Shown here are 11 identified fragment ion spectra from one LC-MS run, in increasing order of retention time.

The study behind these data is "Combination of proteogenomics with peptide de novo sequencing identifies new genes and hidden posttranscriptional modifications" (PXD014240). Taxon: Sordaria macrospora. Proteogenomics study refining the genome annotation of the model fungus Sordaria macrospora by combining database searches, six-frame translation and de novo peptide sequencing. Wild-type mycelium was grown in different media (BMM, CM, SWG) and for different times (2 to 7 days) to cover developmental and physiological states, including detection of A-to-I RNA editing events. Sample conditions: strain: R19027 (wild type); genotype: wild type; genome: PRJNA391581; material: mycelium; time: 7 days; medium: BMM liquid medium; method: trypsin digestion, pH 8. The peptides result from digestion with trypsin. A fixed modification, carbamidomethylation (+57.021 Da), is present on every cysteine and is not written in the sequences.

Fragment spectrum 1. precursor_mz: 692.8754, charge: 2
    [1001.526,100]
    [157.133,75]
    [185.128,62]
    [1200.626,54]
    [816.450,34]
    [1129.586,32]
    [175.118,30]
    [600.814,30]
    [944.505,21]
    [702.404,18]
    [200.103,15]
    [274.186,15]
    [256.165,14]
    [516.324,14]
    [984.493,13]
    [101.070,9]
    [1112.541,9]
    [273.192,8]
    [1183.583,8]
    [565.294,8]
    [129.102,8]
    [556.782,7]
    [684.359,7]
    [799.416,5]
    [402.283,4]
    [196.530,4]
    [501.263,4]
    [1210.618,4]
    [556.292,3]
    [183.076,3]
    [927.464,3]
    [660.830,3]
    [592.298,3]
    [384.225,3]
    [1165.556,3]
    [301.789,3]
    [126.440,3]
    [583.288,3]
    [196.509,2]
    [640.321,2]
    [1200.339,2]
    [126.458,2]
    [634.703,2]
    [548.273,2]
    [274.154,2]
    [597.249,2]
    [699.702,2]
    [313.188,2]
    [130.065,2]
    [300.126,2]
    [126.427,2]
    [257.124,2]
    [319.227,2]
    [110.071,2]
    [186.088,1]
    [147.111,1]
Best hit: AIAQGQNWNKVR, high, 99%
Matched peaks: 101.070 imm Q, 157.133 a2, 175.118 y1, 185.128 b2, 186.088 int(QG), 200.103 int(AQ), 256.165 b3, 257.124 int(AQG), 274.186 y2, 313.188 int(IAQ), 384.225 b4, 402.283 y3, 501.263 y8^2, 516.324 y4, 556.292 b10^2, 556.782 y9-NH3^2, 565.294 y9^2, 592.298 y10-NH3^2, 600.814 y10^2, 684.359 precursor-NH3^2, 702.404 y5, 799.416 y6-NH3, 816.450 y6, 944.505 y7, 984.493 y8-NH3, 1001.526 y8, 1129.586 y9, 1183.583 y10-NH3, 1200.626 y10, 1210.618 b11

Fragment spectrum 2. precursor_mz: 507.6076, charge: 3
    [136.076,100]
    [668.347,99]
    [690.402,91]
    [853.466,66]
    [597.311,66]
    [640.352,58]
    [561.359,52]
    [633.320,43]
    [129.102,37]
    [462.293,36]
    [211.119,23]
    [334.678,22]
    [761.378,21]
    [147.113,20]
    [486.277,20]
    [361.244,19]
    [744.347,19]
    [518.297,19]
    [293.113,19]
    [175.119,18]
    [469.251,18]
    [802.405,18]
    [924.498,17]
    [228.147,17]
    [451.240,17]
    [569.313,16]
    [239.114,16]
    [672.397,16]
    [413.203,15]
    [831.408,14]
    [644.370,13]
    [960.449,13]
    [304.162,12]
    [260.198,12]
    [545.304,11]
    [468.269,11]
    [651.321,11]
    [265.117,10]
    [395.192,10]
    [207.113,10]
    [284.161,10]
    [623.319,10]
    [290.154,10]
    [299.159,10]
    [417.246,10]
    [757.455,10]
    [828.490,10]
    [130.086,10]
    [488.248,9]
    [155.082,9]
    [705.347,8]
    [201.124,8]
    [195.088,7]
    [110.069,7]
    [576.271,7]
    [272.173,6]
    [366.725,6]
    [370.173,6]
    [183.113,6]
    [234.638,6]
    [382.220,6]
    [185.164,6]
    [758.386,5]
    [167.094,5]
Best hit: KFKQDLQDTLER, fairly high, 90%
Matched peaks: 175.119 y1, 304.162 y2, 417.246 y3, 518.297 y4, 623.319 y10^2, 633.320 y5, 744.347 y6-NH3, 761.378 y6
Probable second peptide in the scan: THPYGHAIVAGIER (3+, m/z 507.60): 239.114 b2, 545.304 y5, 644.370 y6, 757.455 y7, 828.490 y8

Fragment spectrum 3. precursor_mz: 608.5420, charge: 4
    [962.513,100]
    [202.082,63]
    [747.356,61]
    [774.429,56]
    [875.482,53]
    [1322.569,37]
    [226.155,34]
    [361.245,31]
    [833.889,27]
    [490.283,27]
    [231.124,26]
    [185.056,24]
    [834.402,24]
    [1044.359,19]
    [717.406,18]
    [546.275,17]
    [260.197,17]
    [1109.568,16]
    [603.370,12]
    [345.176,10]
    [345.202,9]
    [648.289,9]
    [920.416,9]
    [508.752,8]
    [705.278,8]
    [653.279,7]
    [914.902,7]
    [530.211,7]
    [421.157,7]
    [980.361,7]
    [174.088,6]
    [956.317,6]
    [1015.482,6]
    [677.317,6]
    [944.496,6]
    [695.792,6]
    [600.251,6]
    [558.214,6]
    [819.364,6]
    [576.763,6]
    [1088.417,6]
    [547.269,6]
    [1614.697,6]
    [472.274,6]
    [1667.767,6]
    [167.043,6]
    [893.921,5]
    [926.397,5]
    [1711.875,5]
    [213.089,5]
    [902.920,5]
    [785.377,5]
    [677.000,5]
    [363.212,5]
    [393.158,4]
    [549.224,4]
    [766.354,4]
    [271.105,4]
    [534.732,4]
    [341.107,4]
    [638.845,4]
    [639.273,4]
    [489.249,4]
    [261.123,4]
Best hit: SNSNPKHPYCHFSTGNLETLK, high, 99%
Matched peaks: 174.088 a2, 185.056 b2-NH3, 202.082 b2, 226.155 int(PK), 260.197 y2, 261.123 a3, 271.105 b3-H2O, 361.245 y3, 363.212 int(PKH), 472.274 y4-H2O, 490.283 y4, 558.214 int(HPYC), 603.370 y5, 653.279 b11-NH3^2, 677.000 y17^3, 705.278 int(PYCHF), 717.406 y6, 747.356 b7-H2O, 774.429 y7, 785.377 y13^2, 833.889 y14^2, 875.482 y8, 893.921 y15-NH3^2, 914.902 b16^2, 944.496 y9-H2O, 962.513 y9, 1109.568 y10, 1322.569 b11

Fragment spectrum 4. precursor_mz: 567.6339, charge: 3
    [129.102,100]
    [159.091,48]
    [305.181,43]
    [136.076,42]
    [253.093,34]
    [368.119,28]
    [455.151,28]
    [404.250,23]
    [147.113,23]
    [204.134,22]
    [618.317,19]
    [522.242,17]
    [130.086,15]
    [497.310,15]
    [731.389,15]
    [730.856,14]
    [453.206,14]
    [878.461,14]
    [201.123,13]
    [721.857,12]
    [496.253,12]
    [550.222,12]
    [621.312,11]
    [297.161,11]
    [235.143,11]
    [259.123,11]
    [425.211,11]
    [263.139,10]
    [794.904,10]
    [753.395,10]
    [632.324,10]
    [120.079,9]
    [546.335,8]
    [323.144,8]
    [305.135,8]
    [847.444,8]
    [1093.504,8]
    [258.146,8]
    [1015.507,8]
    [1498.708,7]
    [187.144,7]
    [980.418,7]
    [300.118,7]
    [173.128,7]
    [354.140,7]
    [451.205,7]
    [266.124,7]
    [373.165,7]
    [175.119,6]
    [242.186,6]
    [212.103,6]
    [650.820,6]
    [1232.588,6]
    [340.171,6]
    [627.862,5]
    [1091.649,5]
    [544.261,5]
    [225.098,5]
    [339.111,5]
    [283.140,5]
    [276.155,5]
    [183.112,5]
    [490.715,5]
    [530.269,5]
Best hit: LKEVTDHFVNELEK, fairly high, 90%
Matched peaks: 120.079 imm F, 129.102 y1-H2O, 130.086 y1-NH3, 147.113 y1, 242.186 b2, 258.146 y2-H2O, 276.155 y2, 632.324 y5, 731.389 y6, 878.461 y7

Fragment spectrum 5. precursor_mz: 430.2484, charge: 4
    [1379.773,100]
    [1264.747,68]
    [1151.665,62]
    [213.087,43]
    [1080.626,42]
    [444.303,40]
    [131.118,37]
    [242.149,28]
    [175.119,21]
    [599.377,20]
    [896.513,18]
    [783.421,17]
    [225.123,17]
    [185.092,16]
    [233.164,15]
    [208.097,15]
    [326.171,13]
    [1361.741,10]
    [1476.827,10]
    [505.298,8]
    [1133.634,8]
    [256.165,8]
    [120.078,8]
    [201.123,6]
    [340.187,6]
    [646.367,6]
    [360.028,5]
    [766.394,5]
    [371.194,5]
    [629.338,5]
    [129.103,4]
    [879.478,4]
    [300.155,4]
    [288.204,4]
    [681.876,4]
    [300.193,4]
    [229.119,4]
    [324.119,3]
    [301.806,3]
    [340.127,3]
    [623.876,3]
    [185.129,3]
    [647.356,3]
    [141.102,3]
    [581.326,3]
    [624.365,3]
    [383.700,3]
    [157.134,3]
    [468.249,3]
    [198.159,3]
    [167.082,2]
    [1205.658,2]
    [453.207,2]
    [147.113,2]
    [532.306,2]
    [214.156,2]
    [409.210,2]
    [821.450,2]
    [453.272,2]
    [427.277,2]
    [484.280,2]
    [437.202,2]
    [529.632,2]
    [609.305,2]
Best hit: LQPDLAALLHSDLRR, high, 99%
Matched peaks: 157.134 int(LA-CO), 175.119 y1, 185.092 int(PD-CO), 185.129 int(LA), 201.123 int(DL-CO), 213.087 int(PD), 214.156 a2, 225.123 b2-NH3, 229.119 int(DL), 242.149 b2, 256.165 int(LAA), 300.155 int(DLA), 326.171 int(PDL), 340.127 int(HSD), 371.194 int(DLAA), 383.700 y6-NH3^2, 427.277 y3-NH3, 437.202 b4-NH3, 444.303 y3, 453.207 int(LHSD), 505.298 y8^2, 532.306 y9-NH3^2, 581.326 int(PDLAAL), 623.876 y11-H2O^2, 624.365 y11-NH3^2, 629.338 y5-NH3, 646.367 y5, 681.876 y12-NH3^2, 766.394 y6-NH3, 783.421 y6, 879.478 y7-NH3, 896.513 y7, 1080.626 y9, 1151.665 y10, 1264.747 y11, 1379.773 y12, 1476.827 y13

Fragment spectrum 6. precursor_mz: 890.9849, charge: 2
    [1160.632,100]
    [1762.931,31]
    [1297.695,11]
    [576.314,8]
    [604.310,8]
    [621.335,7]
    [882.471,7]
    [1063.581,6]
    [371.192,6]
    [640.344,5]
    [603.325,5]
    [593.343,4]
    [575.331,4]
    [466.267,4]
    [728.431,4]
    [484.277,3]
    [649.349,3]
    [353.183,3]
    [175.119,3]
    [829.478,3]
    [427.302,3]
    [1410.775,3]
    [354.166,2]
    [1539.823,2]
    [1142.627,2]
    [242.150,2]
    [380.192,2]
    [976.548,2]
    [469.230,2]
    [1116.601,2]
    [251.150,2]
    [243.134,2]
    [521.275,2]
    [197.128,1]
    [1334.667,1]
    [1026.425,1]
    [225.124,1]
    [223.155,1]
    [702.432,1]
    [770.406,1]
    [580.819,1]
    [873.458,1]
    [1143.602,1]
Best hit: QIELHPSFTPTLLER, high, 99%
Matched peaks: 175.119 y1, 223.155 int(LH-CO), 225.124 b2-NH3, 242.150 b2, 243.134 int(IE), 251.150 int(LH), 353.183 b3-H2O, 354.166 b3-NH3, 371.192 b3, 380.192 int(ELH), 466.267 b4-H2O, 484.277 b4, 580.819 y10^2, 593.343 a5, 603.325 b5-H2O, 604.310 b5-NH3, 621.335 b5, 640.344 y11-H2O^2, 649.349 y11^2, 728.431 y6, 770.406 y13^2, 829.478 y7, 882.471 precursor-NH3^2, 976.548 y8, 1063.581 y9, 1142.627 y10-H2O, 1143.602 y10-NH3, 1160.632 y10, 1297.695 y11, 1410.775 y12, 1539.823 y13

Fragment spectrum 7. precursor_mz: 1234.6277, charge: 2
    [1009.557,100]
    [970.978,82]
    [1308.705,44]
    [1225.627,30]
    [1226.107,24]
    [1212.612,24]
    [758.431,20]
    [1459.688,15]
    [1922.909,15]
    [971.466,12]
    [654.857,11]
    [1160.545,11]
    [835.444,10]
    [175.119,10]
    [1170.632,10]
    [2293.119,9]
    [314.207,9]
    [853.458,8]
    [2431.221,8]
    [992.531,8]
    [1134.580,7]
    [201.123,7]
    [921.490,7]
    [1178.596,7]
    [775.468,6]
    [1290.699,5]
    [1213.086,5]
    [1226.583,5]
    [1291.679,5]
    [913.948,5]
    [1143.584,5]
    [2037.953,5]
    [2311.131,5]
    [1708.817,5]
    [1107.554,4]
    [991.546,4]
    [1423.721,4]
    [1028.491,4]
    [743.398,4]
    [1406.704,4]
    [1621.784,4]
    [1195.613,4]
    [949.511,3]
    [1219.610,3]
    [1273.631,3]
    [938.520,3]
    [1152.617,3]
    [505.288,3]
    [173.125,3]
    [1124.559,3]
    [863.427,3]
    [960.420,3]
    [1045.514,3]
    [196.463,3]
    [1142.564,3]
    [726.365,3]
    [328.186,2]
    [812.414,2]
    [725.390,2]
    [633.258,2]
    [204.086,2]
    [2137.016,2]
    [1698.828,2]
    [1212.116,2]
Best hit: TVLVDNTSSQDIADAYPSFLRR, high, 99%
Matched peaks: 173.125 a2, 175.119 y1, 201.123 b2, 314.207 b3, 328.186 int(LVD), 654.857 y11^2, 725.390 b7-H2O, 726.365 b7-NH3, 743.398 b7, 758.431 y6-NH3, 812.414 b8-H2O, 863.427 y15^2, 913.948 y16^2, 921.490 y7-NH3, 938.520 y7, 970.978 y17^2, 991.546 y8-H2O, 992.531 y8-NH3, 1009.557 y8, 1028.491 y18^2, 1045.514 b10, 1107.554 y9-NH3, 1160.545 b11, 1178.596 y10-NH3, 1195.613 y10, 1225.627 precursor-H2O^2, 1226.107 precursor-NH3^2, 1273.631 b12, 1290.699 y11-H2O, 1291.679 y11-NH3, 1308.705 y11, 1406.704 y12-NH3, 1423.721 y12, 1459.688 b14, 1621.784 y14-NH3, 1708.817 y15-NH3, 2037.953 y18-H2O, 2137.016 y19-H2O

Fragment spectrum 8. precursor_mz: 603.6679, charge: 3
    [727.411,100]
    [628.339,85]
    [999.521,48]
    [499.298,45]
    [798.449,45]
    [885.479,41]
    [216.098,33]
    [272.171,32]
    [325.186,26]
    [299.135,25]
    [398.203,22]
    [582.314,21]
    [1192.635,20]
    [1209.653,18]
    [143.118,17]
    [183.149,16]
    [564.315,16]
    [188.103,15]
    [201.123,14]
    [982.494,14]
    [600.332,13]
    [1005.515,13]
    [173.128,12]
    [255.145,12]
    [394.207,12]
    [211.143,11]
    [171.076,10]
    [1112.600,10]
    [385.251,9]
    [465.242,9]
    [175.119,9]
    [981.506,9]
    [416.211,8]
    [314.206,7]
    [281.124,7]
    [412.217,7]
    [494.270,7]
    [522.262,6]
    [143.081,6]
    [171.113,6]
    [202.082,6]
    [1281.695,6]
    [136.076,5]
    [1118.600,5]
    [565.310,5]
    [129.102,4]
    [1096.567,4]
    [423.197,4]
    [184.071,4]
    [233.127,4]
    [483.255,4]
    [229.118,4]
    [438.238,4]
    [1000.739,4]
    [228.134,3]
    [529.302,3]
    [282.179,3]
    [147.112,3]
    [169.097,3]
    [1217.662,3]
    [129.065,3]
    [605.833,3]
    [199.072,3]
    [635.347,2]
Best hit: NTTVLAPLNSAVENLPR, high, 99%
Matched peaks: 143.118 int(AV-CO), 169.097 int(AP), 171.113 int(AV), 173.128 int(TV-CO), 175.119 y1, 183.149 int(PL-CO), 184.071 int(NS-H2O), 188.103 a2, 199.072 b2-NH3, 201.123 int(TV), 202.082 int(NS), 211.143 int(PL), 216.098 b2, 228.134 int(LN), 229.118 int(VE), 255.145 y2-NH3, 272.171 y2, 282.179 int(LAP), 299.135 b3-H2O, 314.206 int(TVL), 325.186 int(PLN), 385.251 y3, 398.203 b4-H2O, 412.217 int(PLNS), 416.211 b4, 483.255 int(PLNSA), 499.298 y4, 529.302 b5, 600.332 b6, 628.339 y5, 727.411 y6, 798.449 y7, 885.479 y8, 981.506 y9-H2O, 982.494 y9-NH3, 999.521 y9, 1112.600 y10, 1192.635 y11-NH3, 1209.653 y11

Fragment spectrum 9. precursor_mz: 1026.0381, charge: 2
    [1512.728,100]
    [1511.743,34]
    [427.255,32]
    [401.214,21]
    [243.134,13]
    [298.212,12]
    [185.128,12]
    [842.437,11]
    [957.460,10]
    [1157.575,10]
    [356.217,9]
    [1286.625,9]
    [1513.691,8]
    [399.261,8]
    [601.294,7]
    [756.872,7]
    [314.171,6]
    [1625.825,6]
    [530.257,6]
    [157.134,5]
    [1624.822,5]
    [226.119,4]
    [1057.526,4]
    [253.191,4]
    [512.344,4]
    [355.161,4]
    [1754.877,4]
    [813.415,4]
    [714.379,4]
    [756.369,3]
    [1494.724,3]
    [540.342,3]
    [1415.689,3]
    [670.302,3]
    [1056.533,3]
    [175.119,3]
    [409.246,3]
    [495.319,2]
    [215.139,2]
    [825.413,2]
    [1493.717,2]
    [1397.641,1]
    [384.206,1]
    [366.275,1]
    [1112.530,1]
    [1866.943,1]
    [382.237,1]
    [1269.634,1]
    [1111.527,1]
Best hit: AILELPQETVDQLAEPER, high, 99%
Matched peaks: 157.134 a2, 175.119 y1, 185.128 b2, 215.139 int(LE-CO), 226.119 int(PQ), 243.134 int(LE), 298.212 b3, 314.171 int(LAE), 355.161 int(PQE), 356.217 int(ILE), 399.261 a4, 401.214 y3, 409.246 b4-H2O, 427.255 b4, 512.344 a5, 530.257 y4, 540.342 b5, 601.294 y5, 670.302 int(PQETVD), 714.379 y6, 756.369 y13^2, 825.413 y7-NH3, 842.437 y7, 957.460 y8, 1056.533 y9, 1157.575 y10, 1286.625 y11, 1397.641 y12-NH3, 1493.717 y13-H2O, 1511.743 y13, 1624.822 y14, 1625.825 y14 iso1, 1866.943 y16

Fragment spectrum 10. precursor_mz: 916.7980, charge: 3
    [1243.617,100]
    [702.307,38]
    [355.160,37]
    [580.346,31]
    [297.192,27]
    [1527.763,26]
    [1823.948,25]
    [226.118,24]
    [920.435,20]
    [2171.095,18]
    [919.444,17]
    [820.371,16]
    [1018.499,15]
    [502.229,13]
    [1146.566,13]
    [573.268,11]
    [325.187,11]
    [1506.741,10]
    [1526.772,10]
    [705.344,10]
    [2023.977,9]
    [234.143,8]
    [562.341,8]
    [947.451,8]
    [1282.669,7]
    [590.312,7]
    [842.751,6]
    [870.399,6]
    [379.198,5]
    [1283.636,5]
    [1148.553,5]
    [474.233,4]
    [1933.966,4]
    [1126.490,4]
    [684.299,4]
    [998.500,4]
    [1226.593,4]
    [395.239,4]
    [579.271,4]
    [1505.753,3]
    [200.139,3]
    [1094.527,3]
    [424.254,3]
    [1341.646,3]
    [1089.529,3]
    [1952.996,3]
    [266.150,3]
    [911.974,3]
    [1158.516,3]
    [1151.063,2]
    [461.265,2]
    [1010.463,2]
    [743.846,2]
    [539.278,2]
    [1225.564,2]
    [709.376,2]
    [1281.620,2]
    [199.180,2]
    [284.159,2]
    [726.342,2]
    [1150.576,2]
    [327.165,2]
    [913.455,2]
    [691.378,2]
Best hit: [Gln->pyro-Glu]-QIPGAEFAEPAKPSVPGAVVDDENLSK, high, 99%
Matched peaks: 226.118 int(PGA), 234.143 y2, 266.150 int(PSV-H2O), 284.159 int(PSV), 297.192 int(PAK), 325.187 int(VPGA), 355.160 int(PGAE), 379.198 b4, 424.254 int(PGAVV), 461.265 y4, 502.229 int(PGAEF), 539.278 int(PGAVVD), 573.268 int(PGAEFA), 579.271 b6, 580.346 int(PAKPSV), 590.312 y5, 705.344 y6, 726.342 b7, 820.371 y7, 911.974 y18^2, 919.444 y8, 1018.499 y9, 1089.529 y10, 1094.527 b11, 1146.566 y11, 1226.593 y12-NH3, 1243.617 y12, 1505.753 b15, 1526.772 y15, 1933.966 y19-H2O

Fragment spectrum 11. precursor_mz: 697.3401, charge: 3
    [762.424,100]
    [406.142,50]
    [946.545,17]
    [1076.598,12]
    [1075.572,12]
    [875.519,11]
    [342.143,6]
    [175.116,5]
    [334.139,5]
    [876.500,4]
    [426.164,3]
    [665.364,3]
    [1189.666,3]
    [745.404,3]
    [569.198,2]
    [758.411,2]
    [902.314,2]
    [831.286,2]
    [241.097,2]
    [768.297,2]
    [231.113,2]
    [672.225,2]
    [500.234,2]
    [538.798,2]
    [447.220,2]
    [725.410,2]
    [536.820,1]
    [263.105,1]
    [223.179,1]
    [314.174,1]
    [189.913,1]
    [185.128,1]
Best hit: [Gln->pyro-Glu]-QFM[Oxidation]YFDALEALPTNFKR, high, 99%
Matched peaks: 175.116 y1, 231.113 a2, 241.097 b2-H2O, 342.143 b3-CH4SO, 406.142 b3, 447.220 int(FDAL), 569.198 b4, 665.364 y5, 745.404 y6-NH3, 762.424 y6, 831.286 b6, 875.519 y7, 902.314 b7, 946.545 y8, 1075.572 y9